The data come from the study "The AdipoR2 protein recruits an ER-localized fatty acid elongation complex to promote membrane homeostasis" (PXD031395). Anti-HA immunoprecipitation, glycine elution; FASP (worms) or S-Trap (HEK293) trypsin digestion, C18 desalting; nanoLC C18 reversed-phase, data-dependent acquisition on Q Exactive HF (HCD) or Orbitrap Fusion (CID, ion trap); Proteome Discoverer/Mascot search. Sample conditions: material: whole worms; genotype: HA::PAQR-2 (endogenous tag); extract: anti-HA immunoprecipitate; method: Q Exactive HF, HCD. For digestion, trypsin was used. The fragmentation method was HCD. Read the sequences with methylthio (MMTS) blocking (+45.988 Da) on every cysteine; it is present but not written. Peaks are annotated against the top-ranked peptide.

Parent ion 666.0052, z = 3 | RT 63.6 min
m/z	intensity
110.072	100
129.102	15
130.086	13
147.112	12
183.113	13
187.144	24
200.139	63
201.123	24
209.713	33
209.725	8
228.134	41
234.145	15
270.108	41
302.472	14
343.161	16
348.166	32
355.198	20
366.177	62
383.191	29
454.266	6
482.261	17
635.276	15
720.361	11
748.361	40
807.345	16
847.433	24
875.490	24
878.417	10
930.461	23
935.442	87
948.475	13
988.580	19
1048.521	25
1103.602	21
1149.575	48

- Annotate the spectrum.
  Imm-H 110.072, y1-H2O 129.102, y1-NH3 130.086, y1 147.112, a2 201.123, y2 234.145, internal-PGD 270.108, b3-H2O 348.166, b3 366.177, internal-PGDL 383.191, internal-PGDLV 482.261, b6 635.276, a7 720.361, b7 748.361, b8 847.433, y7 878.417, b9-H2O 930.461, y8 935.442, b9 948.475, y9 1048.521, y10 1149.575

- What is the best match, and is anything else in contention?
  1. DIHPGDLVTIGECRPLSK 99%

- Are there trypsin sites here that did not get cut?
  Missed cleavages: none.

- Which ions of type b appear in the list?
  b3, b6, b7, b8 and b9.